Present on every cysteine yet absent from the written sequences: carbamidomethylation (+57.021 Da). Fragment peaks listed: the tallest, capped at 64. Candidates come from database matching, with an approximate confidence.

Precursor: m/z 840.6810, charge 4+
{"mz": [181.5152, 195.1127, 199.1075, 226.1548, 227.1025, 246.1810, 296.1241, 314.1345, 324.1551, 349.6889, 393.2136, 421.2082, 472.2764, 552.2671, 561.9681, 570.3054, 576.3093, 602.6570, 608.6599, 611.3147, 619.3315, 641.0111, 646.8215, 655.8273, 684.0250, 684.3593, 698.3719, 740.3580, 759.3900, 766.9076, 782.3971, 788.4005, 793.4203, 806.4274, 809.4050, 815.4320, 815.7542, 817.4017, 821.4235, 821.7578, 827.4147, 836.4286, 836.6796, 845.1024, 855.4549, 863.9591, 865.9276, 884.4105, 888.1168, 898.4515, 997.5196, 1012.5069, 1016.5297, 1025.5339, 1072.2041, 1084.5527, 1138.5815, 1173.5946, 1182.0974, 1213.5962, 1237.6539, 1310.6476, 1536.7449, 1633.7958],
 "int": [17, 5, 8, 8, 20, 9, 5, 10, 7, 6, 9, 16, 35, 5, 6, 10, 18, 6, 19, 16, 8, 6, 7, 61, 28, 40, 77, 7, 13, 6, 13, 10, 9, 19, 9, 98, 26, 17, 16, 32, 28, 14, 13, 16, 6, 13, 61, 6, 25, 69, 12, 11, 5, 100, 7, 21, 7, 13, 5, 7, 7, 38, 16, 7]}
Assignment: LREPDEGSKPKPPPTPPPEPESVAEPEPEVK
Conf.: 0.99
Modified residues: none
Formula: C149H235N37O51
Calculated monoisotopic mass: 3358.6933 Da
Precursor mass error: +0.5 ppm
Explained intensity: 92%
Cleavages seen: 18 of 30
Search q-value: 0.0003
Protein's organism: Chlamydomonas reinhardtii
Order taken from the database: L1-D5, G7-S8, P10-K11, P12-T15, P26-E27, P28-E29, V30-K31
Identified fragments:
- y2, 246.18
- y4, 472.28
- y6, 698.37
- y6(2+), 349.69
- y7, 827.41
- y8, 898.45
- y9, 997.52
- y10, 1084.55
- y11, 1213.60
- y12, 1310.65
- y12(2+), 655.83
- y14, 1536.74
- y15, 1633.80
- y15(2+), 817.40
- y16(2+), 865.93
- b5, 611.31
- b6, 740.36
- b8, 884.41
- b9, 1012.51
- b11, 1237.65
- b11(2+), 619.33
- b15(2+), 815.43
- b16(2+), 863.96
- b16(3+), 576.31
- b17(3+), 608.66
- b18(3+), 641.01
- b19(2+), 1025.53
- b19(3+), 684.03
- b21(2+), 1138.58
- b21(3+), 759.39
- b22(2+), 1182.10
- b22(3+), 788.40
- b23(3+), 821.42
- b24(3+), 845.10
- b25(3+), 888.12
- y7-H2O, 809.41
- y12-H2O(2+), 646.82
- b15-H2O(2+), 806.43
- b19-H2O(2+), 1016.53
- b22-NH3(2+), 1173.59
- precursor-NH3(4+), 836.43
- internal PP, 195.11
- internal PT, 199.11
- internal KP, 226.15
- internal EP, 227.10
- internal PES-H2O, 296.12
- internal PES, 314.13
- internal PPE, 324.16
- internal PPPT, 393.21
- internal PPPE, 421.21
- internal PEPEV, 552.27
- b19(3+) 13C, 684.36
- b23(3+) 13C, 821.76
- precursor-NH3(4+) 13C, 836.68

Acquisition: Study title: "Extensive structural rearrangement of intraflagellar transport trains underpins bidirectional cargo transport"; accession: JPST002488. The sample was sourced from Chlamydomonas reinhardtii. Recorded for this sample: strain: CC-4422 (dhc1b-3, mt+); genotype: dhc1b-3 temperature-sensitive dynein-2 heavy chain mutant; material: cilia; treatment: 34 °C for 10 hours, in situ DSSO cross-linking; medium: Tris-acetate-phosphate (TAP); extract: DSSO cross-linked peptides, size exclusion chromatography fraction; fraction: SEC B2. Proteolysis was carried out with trypsin. What were the spectra measured on? Orbitrap Eclipse.